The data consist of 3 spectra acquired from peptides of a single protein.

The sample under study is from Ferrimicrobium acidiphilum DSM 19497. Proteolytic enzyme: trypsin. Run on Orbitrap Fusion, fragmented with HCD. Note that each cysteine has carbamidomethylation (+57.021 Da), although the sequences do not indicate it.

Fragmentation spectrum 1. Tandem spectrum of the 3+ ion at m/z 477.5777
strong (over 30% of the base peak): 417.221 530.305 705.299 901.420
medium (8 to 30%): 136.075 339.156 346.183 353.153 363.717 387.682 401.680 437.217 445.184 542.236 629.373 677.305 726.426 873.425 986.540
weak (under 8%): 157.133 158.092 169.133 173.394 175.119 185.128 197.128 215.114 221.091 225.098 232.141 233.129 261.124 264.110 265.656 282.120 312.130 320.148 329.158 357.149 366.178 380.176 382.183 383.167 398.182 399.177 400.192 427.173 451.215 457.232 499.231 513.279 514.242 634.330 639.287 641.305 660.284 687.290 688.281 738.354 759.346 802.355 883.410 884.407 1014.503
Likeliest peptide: YGSHPYPVIANGR - 99%
Peak labels:
530.31  y5
417.22  y4
705.30  b6
901.42  b8
726.43  y7
346.18  y3
401.68  b7^2+
136.08  imm. Y
629.37  y6
353.15  b6^2+
445.18  b4
677.31  a6
542.24  b5
873.43  a8
363.72  y7^2+
986.54  y9
169.13  int PV-28
514.24  a5
634.33  y12^2+
802.36  b7
233.13  int PY-28
197.13  int PV
265.66  y5^2+
329.16  y3-17
282.12  int GSH
1014.50  b9
513.28  y5-17
232.14  y2
175.12  y1
687.29  b6-18
400.19  y4-17
261.12  int PY
451.22  b8^2+
427.17  b4-18
158.09  y1-17
185.13  int IA
225.10  int SH
157.13  int IA-28
398.18  int HPY
883.41  b8-18
215.11  y2-17
221.09  b2
264.11  int GSH-18

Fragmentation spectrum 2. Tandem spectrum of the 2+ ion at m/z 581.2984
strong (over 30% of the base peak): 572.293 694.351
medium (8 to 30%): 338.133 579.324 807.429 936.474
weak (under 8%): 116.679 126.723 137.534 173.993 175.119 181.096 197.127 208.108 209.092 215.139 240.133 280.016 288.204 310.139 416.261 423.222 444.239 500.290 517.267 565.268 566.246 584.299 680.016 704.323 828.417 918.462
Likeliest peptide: QPEIDYQLR - 99%
Peak labels:
572.29  prec-18^2+
694.35  y5
579.32  y4
936.47  y7
338.13  b3-17
807.43  y6
209.09  b2-17
416.26  y3
208.11  b2-18
566.25  b5-17
175.12  y1
288.20  y2
918.46  y7-18
517.27  y8^2+

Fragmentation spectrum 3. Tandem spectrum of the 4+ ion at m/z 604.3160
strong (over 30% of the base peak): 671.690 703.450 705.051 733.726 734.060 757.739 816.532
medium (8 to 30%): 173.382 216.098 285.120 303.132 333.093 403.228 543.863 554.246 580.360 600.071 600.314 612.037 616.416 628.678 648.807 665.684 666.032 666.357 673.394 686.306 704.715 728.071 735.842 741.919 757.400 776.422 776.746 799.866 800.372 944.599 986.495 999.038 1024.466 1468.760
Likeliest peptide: SGASVETHYHSTGGVQLSSIIKR - 99%
Peak labels:
734.06  y20^3+ M+1
703.45  y6
733.73  y20^3+
757.74  y21^3+ M+1
816.53  y7
671.69  y18^3+
800.37  b16^2+ M+1
704.72  y19^3+
757.40  y21^3+
735.84  b15^2+
616.42  y5
799.87  b16^2+
216.10  b3
628.68  y17^3+
944.60  y8
600.07  prec-17^4+
741.92  y14^2+
776.42  y22^3+
673.39  y13^2+
686.31  b14^2+
303.13  b4
285.12  b4-18

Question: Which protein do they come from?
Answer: Uncharacterized protein (FEAC_18960, A0A0D8FVY4).

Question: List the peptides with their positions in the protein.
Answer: QPEIDYQLR (489-497), SGASVETHYHSTGGVQLSSIIKR (498-520), YGSHPYPVIANGR (563-575).

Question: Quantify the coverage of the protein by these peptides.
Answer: Residue count: 45 covered of 954 total (5%).